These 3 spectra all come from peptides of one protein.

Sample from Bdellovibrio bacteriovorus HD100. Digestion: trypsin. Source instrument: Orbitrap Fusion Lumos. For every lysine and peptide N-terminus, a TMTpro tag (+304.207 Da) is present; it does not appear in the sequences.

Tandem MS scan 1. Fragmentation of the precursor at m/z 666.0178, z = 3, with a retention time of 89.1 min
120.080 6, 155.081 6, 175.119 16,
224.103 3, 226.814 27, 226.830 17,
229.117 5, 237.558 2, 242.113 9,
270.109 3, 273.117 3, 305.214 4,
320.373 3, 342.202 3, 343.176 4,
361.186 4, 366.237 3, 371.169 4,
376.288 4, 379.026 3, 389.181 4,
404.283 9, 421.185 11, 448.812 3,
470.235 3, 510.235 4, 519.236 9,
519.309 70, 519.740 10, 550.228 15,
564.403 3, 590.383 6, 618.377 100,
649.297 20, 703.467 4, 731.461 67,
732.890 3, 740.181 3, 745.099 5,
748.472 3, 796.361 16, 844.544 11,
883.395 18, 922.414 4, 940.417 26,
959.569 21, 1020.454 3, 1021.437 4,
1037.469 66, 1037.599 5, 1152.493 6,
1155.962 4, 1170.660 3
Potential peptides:
1) VDVLLDPGSFVEMDR, probability 99%
Annotated peaks:
120.080 6 F immonium, 155.081 6 internal PG, 175.119 16 y1,
224.103 3 internal PGS-H2O, 226.814 27 unknown, 226.830 17 unknown,
229.117 5 internal LD, 237.558 2 unknown, 242.113 9 internal PGS,
270.109 3 internal DPG, 273.117 3 y2-NH3, 305.214 4 tag ion,
320.373 3 unknown, 342.202 3 internal LLD, 343.176 4 unknown,
361.186 4 unknown, 366.237 3 unknown, 371.169 4 unknown,
376.288 4 a1, 379.026 3 unknown, 389.181 4 internal PGSF,
404.283 9 b1, 421.185 11 y3, 448.812 3 unknown,
470.235 3 unknown, 510.235 4 y9-H2O^2+, 519.236 9 y9^2+,
519.309 70 b2, 519.740 10 y9^2+ 13C, 550.228 15 y4,
564.403 3 unknown, 590.383 6 a3, 618.377 100 b3,
649.297 20 y5, 703.467 4 a4, 731.461 67 b4,
732.890 3 unknown, 740.181 3 unknown, 745.099 5 unknown,
748.472 3 unknown, 796.361 16 y6, 844.544 11 b5,
883.395 18 y7, 922.414 4 y8-H2O, 940.417 26 y8,
959.569 21 b6, 1020.454 3 unknown, 1021.437 4 unknown,
1037.469 66 y9, 1037.599 5 unknown, 1152.493 6 y10,
1155.962 4 unknown, 1170.660 3 unknown

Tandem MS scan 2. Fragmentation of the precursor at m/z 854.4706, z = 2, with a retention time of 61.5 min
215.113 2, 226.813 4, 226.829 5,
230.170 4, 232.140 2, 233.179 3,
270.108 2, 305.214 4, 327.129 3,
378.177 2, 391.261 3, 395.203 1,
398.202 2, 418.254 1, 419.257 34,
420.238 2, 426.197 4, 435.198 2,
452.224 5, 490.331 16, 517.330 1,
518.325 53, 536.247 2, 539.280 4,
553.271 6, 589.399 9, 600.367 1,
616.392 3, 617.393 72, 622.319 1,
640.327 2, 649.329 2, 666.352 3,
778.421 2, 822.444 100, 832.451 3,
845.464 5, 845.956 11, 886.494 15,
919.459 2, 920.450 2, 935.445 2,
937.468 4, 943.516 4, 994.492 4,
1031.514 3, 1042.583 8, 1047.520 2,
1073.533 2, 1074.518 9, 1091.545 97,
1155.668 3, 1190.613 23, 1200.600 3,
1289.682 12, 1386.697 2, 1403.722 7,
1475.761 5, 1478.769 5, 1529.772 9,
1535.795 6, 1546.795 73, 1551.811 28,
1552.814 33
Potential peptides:
1) NVVPGDGVITGYGR, probability 99%
Annotated peaks:
215.113 2 y2-NH3, 226.813 4 unknown, 226.829 5 unknown,
230.170 4 unknown, 232.140 2 y2, 233.179 3 unknown,
270.108 2 internal PGD, 305.214 4 tag ion, 327.129 3 internal PGDG,
378.177 2 y3-NH3, 391.261 3 a1, 395.203 1 y3,
398.202 2 unknown, 418.254 1 unknown, 419.257 34 b1,
420.238 2 unknown, 426.197 4 internal PGDGV, 435.198 2 y4-NH3,
452.224 5 y4, 490.331 16 a2, 517.330 1 unknown,
518.325 53 b2, 536.247 2 y5-NH3, 539.280 4 internal PGDGVI,
553.271 6 y5, 589.399 9 a3, 600.367 1 b3-NH3,
616.392 3 unknown, 617.393 72 b3, 622.319 1 unknown,
640.327 2 unknown, 649.329 2 y6-NH3, 666.352 3 y6,
778.421 2 unknown, 822.444 100 y8, 832.451 3 unknown,
845.464 5 precursor-H2O^2+, 845.956 11 precursor-NH3^2+, 886.494 15 b6,
919.459 2 y9-H2O, 920.450 2 y9-NH3, 935.445 2 unknown,
937.468 4 y9, 943.516 4 b7, 994.492 4 y10,
1031.514 3 unknown, 1042.583 8 b8, 1047.520 2 unknown,
1073.533 2 y11-H2O, 1074.518 9 y11-NH3, 1091.545 97 y11,
1155.668 3 b9, 1190.613 23 y12, 1200.600 3 unknown,
1289.682 12 y13, 1386.697 2 unknown, 1403.722 7 unknown,
1475.761 5 unknown, 1478.769 5 unknown, 1529.772 9 unknown,
1535.795 6 unknown, 1546.795 73 unknown, 1551.811 28 unknown,
1552.814 33 unknown

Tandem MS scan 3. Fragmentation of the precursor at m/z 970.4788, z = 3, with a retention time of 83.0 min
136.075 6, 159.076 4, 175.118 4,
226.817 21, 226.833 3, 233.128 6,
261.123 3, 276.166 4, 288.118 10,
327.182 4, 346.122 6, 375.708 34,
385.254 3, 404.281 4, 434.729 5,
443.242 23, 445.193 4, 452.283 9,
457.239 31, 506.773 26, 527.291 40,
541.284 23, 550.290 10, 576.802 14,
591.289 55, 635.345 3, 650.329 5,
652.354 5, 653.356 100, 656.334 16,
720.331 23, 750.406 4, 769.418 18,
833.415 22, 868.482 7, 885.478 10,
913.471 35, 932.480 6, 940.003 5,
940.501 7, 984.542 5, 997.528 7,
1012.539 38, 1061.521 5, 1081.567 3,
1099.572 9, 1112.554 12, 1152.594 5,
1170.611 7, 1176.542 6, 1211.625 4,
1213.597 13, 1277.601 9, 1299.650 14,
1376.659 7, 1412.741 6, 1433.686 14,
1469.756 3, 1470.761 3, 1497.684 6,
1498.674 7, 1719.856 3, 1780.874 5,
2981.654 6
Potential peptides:
1) FSNPYVSAELGYTDEVIEPAM(ox)TR, probability 99%
Annotated peaks:
136.075 6 Y immonium, 159.076 4 internal SA, 175.118 4 y1,
226.817 21 unknown, 226.833 3 unknown, 233.128 6 internal PY-CO,
261.123 3 internal PY, 276.166 4 y2, 288.118 10 internal SAE,
327.182 4 unknown, 346.122 6 internal TDE, 375.708 34 unknown,
385.254 3 unknown, 404.281 4 unknown, 434.729 5 unknown,
443.242 23 unknown, 445.193 4 internal TDEV, 452.283 9 b1,
457.239 31 unknown, 506.773 26 unknown, 527.291 40 y5-CH4SO,
541.284 23 unknown, 550.290 10 unknown, 576.802 14 unknown,
591.289 55 y5, 635.345 3 b3-H2O, 650.329 5 unknown,
652.354 5 unknown, 653.356 100 b3, 656.334 16 y6-CH4SO,
720.331 23 y6, 750.406 4 b4, 769.418 18 y7-CH4SO,
833.415 22 y7, 868.482 7 y8-CH4SO, 885.478 10 a5,
913.471 35 b5, 932.480 6 y8, 940.003 5 unknown,
940.501 7 unknown, 984.542 5 a6, 997.528 7 y9-CH4SO,
1012.539 38 b6, 1061.521 5 y9, 1081.567 3 b7-H2O,
1099.572 9 b7, 1112.554 12 y10-CH4SO, 1152.594 5 b8-H2O,
1170.611 7 b8, 1176.542 6 y10, 1211.625 4 unknown,
1213.597 13 y11-CH4SO, 1277.601 9 y11, 1299.650 14 b9,
1376.659 7 y12-CH4SO, 1412.741 6 b10, 1433.686 14 y13-CH4SO,
1469.756 3 b11, 1470.761 3 b11 13C, 1497.684 6 y13,
1498.674 7 unknown, 1719.856 3 unknown, 1780.874 5 unknown,
2981.654 6 unknown

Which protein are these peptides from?
Propionyl-CoA carboxylase beta chain (pccB, Q6MGR4).

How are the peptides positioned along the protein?
VDVLLDPGSFVEMDR (47-61), NVVPGDGVITGYGR (75-88), FSNPYVSAELGYTDEVIEPAMTR (473-495).

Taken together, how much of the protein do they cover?
covered=52; length=522 residues; coverage=10%